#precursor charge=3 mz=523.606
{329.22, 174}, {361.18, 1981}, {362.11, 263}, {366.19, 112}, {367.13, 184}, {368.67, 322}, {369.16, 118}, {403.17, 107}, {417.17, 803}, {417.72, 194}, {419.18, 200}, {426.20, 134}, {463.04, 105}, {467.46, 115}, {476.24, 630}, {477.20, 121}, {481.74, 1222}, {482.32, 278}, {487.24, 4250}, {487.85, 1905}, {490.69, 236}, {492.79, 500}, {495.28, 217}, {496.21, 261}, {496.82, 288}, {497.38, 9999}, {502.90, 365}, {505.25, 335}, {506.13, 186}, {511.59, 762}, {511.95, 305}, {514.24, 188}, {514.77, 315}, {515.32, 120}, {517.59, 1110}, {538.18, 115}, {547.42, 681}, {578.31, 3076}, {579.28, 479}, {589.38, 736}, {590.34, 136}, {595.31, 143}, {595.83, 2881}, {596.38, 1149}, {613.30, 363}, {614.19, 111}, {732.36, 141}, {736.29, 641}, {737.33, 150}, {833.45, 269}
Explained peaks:
mz,ion
361.18,y2
476.24,y3
589.38,y4
736.29,y5
368.67,y5++
496.21,y8++
578.31,b3
833.45,b6
417.17,b6++
547.42,b8++
487.24,y8-H2O++
481.74,b7-H2O++
517.59,p-H2O+++
477.20,y3 isotope
579.28,b3 isotope
590.34,y4 isotope
737.33,y5 isotope
Interpretation: (tmtpro)-GTDPGTFIDWR
Confidence: confident, 99%
Could also be: none
Elemental formula: C65[13C]7H106N16[15N]2O21
Calculated monoisotopic mass: 1567.7955 Da
Matched intensity: 43%
Cleavages seen: 5 of 10
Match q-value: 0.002
From protein: Putative secreted protein (KY5_3505, A0A291QAL8)
Organism: Streptomyces formicae
Cleavage: one end was not made by the enzyme

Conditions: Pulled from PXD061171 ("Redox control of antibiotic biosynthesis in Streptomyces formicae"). Taxon: Streptomyces formicae. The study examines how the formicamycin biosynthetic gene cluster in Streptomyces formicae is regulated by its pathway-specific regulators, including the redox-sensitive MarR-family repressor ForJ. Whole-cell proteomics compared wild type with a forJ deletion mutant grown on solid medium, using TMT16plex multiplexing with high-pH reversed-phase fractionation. Sample details: material: whole-cell biomass; medium: SFM agar; time: 5 days growth. Protein cleavage by trypsin. Acquisition details: instrument Orbitrap Eclipse, fragmentation CID. Fragment tolerance: 0.5 m/z.